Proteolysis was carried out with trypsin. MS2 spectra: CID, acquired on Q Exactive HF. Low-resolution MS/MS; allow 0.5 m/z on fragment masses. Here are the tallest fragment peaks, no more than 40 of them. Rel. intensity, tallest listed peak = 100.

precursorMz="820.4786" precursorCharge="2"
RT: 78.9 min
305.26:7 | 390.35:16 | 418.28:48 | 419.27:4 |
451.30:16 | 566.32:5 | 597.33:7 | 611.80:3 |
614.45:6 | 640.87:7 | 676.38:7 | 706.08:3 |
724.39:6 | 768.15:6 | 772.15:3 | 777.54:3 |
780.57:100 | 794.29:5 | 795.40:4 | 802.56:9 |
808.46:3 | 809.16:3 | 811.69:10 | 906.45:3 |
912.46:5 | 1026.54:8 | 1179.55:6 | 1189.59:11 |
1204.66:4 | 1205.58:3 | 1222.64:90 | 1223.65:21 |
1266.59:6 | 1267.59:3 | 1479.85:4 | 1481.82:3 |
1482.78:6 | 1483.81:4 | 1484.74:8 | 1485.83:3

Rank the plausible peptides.
- [TMTpro]-IPVNSTGTDK[TMTpro], confident

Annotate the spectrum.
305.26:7 [n/a] | 390.35:16 [a1] | 418.28:48 [b1] | 419.27:4 [b1 isotope] |
451.30:16 [y1] | 566.32:5 [y2] | 597.33:7 [b3-NH3] | 611.80:3 [y9(2+)] |
614.45:6 [b3] | 640.87:7 [n/a] | 676.38:7 [n/a] | 706.08:3 [n/a] |
724.39:6 [y4] | 768.15:6 [n/a] | 772.15:3 [n/a] | 777.54:3 [n/a] |
780.57:100 [n/a] | 794.29:5 [n/a] | 795.40:4 [n/a] | 802.56:9 [n/a] |
808.46:3 [y5-NH3] | 809.16:3 [n/a] | 811.69:10 [parent-H2O(2+)] | 906.45:3 [n/a] |
912.46:5 [y6] | 1026.54:8 [y7] | 1179.55:6 [n/a] | 1189.59:11 [b9] |
1204.66:4 [y9-H2O] | 1205.58:3 [n/a] | 1222.64:90 [y9] | 1223.65:21 [y9 isotope] |
1266.59:6 [n/a] | 1267.59:3 [n/a] | 1479.85:4 [n/a] | 1481.82:3 [n/a] |
1482.78:6 [n/a] | 1483.81:4 [n/a] | 1484.74:8 [n/a] | 1485.83:3 [n/a]

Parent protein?
Maternal embryonic leucine zipper kinase (MELK, Q14680), residues 482 to 491.

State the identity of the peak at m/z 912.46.
m/z 912.46, ion y6, the last 6 residues (STGTDK), charge 1+.

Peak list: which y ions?
y1, y2, y4, y6, y7 and y9.